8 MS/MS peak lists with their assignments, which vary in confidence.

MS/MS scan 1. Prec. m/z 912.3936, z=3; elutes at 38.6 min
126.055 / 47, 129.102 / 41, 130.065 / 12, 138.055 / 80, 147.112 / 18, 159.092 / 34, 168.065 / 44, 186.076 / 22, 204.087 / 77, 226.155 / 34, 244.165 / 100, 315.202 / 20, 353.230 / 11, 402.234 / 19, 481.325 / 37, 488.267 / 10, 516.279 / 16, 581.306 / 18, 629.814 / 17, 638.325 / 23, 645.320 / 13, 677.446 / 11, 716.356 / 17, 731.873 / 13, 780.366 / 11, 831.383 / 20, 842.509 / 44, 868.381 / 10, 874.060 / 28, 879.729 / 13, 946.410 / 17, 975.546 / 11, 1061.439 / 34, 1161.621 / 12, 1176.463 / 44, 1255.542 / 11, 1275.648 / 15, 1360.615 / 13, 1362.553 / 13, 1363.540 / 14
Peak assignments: 147.11 -> y1; 244.17 -> y2; 315.20 -> y3; 402.23 -> y4; 516.28 -> y5; 645.32 -> y6; 716.36 -> y7; 831.38 -> y8; 946.41 -> y9; 1061.44 -> y10; 1176.46 -> y11; 1362.55 -> y12; 226.16 -> b2; 481.33 -> b4; 677.45 -> b6; 129.10 -> y1-18; 488.27 -> b9-98(2+); 581.31 -> b11-98(2+); 1275.65 -> b12-98; 638.33 -> b12-98(2+); 879.73 -> parent-98(3+); 353.23 -> int. PVR; 159.09 -> immonium W
Peptide call: KPVRPVNS(ph)DGENWDDDDAENSAPK
Match confidence: 0.95
Other candidates: none found
Mods: phosphorylation on S8 | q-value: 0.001

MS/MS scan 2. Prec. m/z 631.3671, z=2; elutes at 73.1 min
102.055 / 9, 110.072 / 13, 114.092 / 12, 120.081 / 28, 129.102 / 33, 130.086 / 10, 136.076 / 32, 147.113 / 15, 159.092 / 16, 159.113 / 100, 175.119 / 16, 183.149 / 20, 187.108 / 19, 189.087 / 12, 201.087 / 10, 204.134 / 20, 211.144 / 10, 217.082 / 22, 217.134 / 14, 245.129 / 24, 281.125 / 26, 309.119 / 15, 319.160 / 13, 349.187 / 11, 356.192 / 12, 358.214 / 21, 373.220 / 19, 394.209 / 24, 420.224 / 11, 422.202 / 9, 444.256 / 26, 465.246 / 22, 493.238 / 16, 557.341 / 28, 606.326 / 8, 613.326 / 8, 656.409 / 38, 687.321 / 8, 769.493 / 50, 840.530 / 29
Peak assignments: 175.12 -> y1; 373.22 -> y3; 444.26 -> y4; 557.34 -> y5; 656.41 -> y6; 769.49 -> y7; 840.53 -> y8; 309.12 -> b4; 422.20 -> b5; 493.24 -> b6; 606.33 -> b7; 356.19 -> y3-17; 281.13 -> a4; 394.21 -> a5; 465.25 -> a6
Peptide call: GD(-h2o)GPIALVLAPTR
Match confidence: 0.85
Other candidates: another sequence or form, 0.15
Mods: dehydration on D2 | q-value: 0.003

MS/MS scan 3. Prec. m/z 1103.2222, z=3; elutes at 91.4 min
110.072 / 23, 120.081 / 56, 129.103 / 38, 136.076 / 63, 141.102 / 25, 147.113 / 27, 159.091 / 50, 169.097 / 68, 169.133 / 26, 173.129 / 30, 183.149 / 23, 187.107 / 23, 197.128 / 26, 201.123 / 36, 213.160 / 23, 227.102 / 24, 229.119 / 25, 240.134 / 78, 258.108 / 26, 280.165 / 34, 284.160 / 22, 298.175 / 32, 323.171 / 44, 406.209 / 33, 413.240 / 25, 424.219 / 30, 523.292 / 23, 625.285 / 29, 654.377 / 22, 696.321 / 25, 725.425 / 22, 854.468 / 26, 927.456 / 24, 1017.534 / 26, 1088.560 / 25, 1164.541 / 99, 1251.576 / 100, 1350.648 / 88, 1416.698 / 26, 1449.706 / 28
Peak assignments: 147.11 -> y1; 625.29 -> y5; 696.32 -> y6; 1164.54 -> y10; 1251.58 -> y11; 1350.65 -> y12; 1449.71 -> y13; 213.16 -> b2; 413.24 -> b4; 654.38 -> b6; 725.43 -> b7; 854.47 -> b8; 1017.53 -> b9; 1088.56 -> b10; 1416.70 -> b14; 129.10 -> y1-18; 141.10 -> int. AP-28; 169.10 -> int. AP; 173.13 -> int. TV-28; 187.11 -> int. VS; 201.12 -> int. TV; 227.10 -> int. PE; 240.13 -> int. AAP; 258.11 -> int. AGE; 284.16 -> int. VSP; 120.08 -> immonium F; 136.08 -> immonium Y
Peptide call: VLAELQAEYAGEAAPAATTVVSPEELADEFSK as its M+1 isotope
Match confidence: 0.90
Other candidates: none found
Mods: none | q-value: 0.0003

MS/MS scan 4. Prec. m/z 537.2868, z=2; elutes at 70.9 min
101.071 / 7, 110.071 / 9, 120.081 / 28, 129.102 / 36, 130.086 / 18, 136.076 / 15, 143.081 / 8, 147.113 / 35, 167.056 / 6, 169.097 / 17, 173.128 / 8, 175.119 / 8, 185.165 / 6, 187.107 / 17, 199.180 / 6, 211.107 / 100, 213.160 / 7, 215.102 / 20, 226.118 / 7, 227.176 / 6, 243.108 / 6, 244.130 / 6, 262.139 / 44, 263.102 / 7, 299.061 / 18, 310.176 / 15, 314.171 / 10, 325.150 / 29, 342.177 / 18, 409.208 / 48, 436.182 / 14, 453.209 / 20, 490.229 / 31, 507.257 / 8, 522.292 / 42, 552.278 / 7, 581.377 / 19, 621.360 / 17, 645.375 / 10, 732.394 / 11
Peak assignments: 147.11 -> y1; 262.14 -> y2; 409.21 -> y3; 522.29 -> y4; 621.36 -> y5; 211.11 -> b2; 325.15 -> b3; 453.21 -> b4; 552.28 -> b5; 129.10 -> y1-18; 130.09 -> y1-17; 244.13 -> y2-18; 732.39 -> y6-17; 436.18 -> b4-17; 185.17 -> int. VL-28; 213.16 -> int. VL; 243.11 -> int. NQ; 263.10 -> int. FD; 342.18 -> int. NQV; 101.07 -> immonium Q; 120.08 -> immonium F
Peptide call: LN(-nh3)NQVLFDK
Match confidence: 0.60
Other candidates: LNNQ(-nh3)VLFDK, 0.05; another sequence or form, 0.35
The site of the modification is ambiguous.

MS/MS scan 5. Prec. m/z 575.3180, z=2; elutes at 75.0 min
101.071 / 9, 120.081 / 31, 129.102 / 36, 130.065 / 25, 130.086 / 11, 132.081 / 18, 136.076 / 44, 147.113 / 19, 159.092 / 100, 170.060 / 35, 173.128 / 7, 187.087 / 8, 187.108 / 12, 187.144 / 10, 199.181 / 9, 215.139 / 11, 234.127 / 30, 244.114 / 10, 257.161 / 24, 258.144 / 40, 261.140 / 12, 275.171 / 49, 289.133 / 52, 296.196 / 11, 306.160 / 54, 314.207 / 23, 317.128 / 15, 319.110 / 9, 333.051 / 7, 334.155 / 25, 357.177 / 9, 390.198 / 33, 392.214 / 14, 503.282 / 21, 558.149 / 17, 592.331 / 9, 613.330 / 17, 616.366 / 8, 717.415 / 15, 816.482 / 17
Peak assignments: 147.11 -> y1; 275.17 -> y2; 390.20 -> y3; 503.28 -> y4; 616.37 -> y5; 717.42 -> y6; 816.48 -> y7; 334.16 -> b2; 129.10 -> y1-18; 130.09 -> y1-17; 257.16 -> y2-18; 258.14 -> y2-17; 306.16 -> a2; 187.14 -> int. TI-28; 215.14 -> int. TI; 296.20 -> int. VTI-18; 314.21 -> int. VTI; 357.18 -> int. LN(deam)Q; 101.07 -> immonium Q; 120.08 -> immonium F; 159.09 -> immonium W
Peptide call: WFVTILN(deam)QK
Match confidence: 0.99
Other candidates: none found
Mods: deamidation on N7 | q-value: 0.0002 | Protein match: Elongation factor 1-gamma (eEF1gamma, Q9NJH0)

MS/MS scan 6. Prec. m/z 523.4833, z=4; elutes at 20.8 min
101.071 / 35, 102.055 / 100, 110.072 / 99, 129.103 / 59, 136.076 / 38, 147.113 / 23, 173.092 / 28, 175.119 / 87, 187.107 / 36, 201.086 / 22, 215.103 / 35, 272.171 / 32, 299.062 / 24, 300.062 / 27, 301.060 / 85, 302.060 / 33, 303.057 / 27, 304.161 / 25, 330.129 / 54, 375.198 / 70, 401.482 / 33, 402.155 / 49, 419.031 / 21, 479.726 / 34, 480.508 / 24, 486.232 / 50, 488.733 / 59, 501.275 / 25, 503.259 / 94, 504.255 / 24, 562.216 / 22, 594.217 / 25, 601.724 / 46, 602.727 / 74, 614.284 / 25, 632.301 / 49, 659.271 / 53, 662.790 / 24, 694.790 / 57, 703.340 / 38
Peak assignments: 175.12 -> y1; 304.16 -> y2; 375.20 -> y3; 503.26 -> y4; 632.30 -> y5; 703.34 -> y6; 602.73 -> b9(2+); 402.16 -> b9(3+); 659.27 -> b10(2+); 694.79 -> b11(2+); 486.23 -> y4-17; 614.28 -> y5-18; 201.09 -> b3-18(2+); 594.22 -> b9-17(2+); 101.07 -> immonium Q; 102.06 -> immonium E; 110.07 -> immonium H
Peptide call: H(ox)QHM(ox)HDRDDLAAEQAER
Match confidence: 0.20
Other candidates: HQH(ox)M(ox)HDRDDLAAEQAER, 0.20; HQHM(ox)H(ox)DRDDLAAEQAER, 0.20; another sequence or form, 0.40
The site of the modification is ambiguous.

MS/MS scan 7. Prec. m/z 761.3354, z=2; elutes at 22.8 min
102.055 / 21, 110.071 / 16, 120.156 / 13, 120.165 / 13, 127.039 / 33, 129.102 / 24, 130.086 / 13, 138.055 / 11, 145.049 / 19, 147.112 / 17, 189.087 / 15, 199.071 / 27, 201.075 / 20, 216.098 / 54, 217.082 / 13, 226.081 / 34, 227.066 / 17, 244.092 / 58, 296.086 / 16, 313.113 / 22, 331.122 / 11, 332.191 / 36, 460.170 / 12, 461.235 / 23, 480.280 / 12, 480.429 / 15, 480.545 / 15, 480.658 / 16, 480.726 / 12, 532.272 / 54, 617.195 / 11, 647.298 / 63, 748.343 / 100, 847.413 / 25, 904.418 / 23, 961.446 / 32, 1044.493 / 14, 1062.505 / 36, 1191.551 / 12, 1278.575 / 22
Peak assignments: 147.11 -> y1; 332.19 -> y4; 461.24 -> y5; 532.27 -> y6; 647.30 -> y7; 748.34 -> y8; 847.41 -> y9; 961.45 -> y10; 1062.51 -> y11; 1191.55 -> y12; 1278.58 -> y13; 244.09 -> b2; 331.12 -> b3; 460.17 -> b4; 129.10 -> y1-18; 130.09 -> y1-17; 1044.49 -> y11-18; 226.08 -> b2-18; 227.07 -> b2-17; 313.11 -> b3-18; 216.10 -> a2; 189.09 -> int. ES-28; 199.07 -> int. ES-18; 217.08 -> int. ES; 102.06 -> immonium E
Peptide call: NESETNVTN(deam)AEGGAK
Match confidence: 0.99
Other candidates: none found
Mods: deamidation on N9 | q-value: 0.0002 | Protein match: LD07162p (vig, Q9V426)

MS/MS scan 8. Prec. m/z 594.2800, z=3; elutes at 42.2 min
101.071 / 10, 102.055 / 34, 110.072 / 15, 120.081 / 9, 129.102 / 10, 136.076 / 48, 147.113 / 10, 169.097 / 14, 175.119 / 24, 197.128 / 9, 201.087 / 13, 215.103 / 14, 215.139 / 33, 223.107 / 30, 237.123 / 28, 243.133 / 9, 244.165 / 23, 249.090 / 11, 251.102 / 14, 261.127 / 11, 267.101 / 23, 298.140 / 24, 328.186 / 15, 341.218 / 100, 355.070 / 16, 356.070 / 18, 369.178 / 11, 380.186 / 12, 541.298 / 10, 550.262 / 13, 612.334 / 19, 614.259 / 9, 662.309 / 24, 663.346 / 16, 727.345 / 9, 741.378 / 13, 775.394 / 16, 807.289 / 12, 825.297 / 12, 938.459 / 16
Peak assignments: 147.11 -> y1; 244.17 -> y2; 341.22 -> y3; 541.30 -> y5; 612.33 -> y6; 741.38 -> y7; 243.13 -> b2; 129.10 -> y1-18; 102.06 -> a1; 215.14 -> a2; 298.14 -> int. PAE; 369.18 -> int. PAEA
Peptide call: ELPAEAN(deam)GGAEEAAEPPK
Match confidence: 0.90
Other candidates: none found
Mods: deamidation on N7 | Protein match: Recombination repair protein 1 (Rrp1, P27864)

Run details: Source species: Drosophila melanogaster. Proteins were digested with trypsin. Fragmentation was carried out by HCD, with Q Exactive as the instrument.